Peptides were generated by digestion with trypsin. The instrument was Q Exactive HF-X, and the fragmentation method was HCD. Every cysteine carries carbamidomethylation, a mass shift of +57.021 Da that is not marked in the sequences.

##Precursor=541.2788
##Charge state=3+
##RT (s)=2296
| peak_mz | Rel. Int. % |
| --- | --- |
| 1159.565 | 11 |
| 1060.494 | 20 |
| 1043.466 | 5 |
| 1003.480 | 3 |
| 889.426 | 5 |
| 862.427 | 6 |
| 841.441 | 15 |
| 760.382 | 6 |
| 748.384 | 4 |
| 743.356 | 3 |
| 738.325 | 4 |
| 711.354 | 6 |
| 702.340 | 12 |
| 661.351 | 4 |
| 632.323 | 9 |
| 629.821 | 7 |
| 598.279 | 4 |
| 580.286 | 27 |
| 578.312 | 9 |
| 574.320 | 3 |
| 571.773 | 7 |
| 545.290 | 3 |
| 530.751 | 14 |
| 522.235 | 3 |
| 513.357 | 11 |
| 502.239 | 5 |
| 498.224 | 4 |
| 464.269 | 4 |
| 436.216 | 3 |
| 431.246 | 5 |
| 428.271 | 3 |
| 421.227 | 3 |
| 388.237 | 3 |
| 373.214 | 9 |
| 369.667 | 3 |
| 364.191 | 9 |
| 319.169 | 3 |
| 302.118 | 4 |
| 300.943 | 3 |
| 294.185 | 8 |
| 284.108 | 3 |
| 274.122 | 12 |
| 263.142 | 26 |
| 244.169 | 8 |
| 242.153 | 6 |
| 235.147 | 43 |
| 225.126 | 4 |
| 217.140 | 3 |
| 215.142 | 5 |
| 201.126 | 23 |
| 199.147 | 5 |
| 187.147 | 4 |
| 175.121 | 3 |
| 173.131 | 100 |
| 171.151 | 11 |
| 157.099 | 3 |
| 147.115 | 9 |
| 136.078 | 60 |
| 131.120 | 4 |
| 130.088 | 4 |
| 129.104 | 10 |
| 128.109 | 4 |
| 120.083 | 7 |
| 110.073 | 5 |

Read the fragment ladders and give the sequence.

Since the precursor at m/z 541.2788 has charge 3+, its neutral mass is 1620.815 Da.

Series: y; read from: C-terminus; start: water plus a proton (19.018):
y1 147.115: +128.097 = K
y2 294.185: +147.070 = F
y3 431.246: +137.061 = H
y4 545.290: +114.044 = N
y5 632.323: +87.033 = S
y6 760.382: +128.059 = Q
y7 889.426: +129.044 = E
y8 1003.480: +114.054 = N
y9 1060.494: +57.014 = G
y10 1159.565: +99.071 = V
MH+ exceeds the last y ion by 462.26, corresponding to a gap, left open

Starting from a proton (1.007), the b series reads from the N-terminus:
b2 201.126: +200.119 = a gap, perhaps L/I + S, or T + V
b3 364.191: +163.065 = Y

Given the precursor mass, the b ion at 364.191 and the y ion at 1159.565 break bonds that are 99.07 apart: V

Result: (200.119 Da)YVVGNEQSNHFK, incomplete where a mass is shown.

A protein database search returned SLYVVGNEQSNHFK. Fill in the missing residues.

Gap 200.119 -> SL (200.116)
The peptide's calculated mass is 1620.790 Da.

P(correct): 0.99
Annotated peaks:
110.07 → immonium H
120.08 → immonium F
129.10 → y1-H2O
130.09 → y1-NH3
136.08 → immonium Y
147.12 → y1
157.10 → internal-VG
171.15 → internal-VV-CO
173.13 → a2
199.15 → internal-VV
201.13 → b2
235.15 → internal-YV-CO
263.14 → internal-YV
294.19 → y2
364.19 → b3
431.25 → y3
436.22 → y7-H2O²⁺
502.24 → y8²⁺
522.24 → y9-NH3²⁺
530.75 → y9²⁺
545.29 → y4
571.77 → y10-NH3²⁺
580.29 → y10²⁺
629.82 → y11²⁺
632.32 → y5
711.35 → y12²⁺
743.36 → y6-NH3
760.38 → y6
889.43 → y7
1003.48 → y8
1043.47 → y9-NH3
1060.49 → y9
1159.57 → y10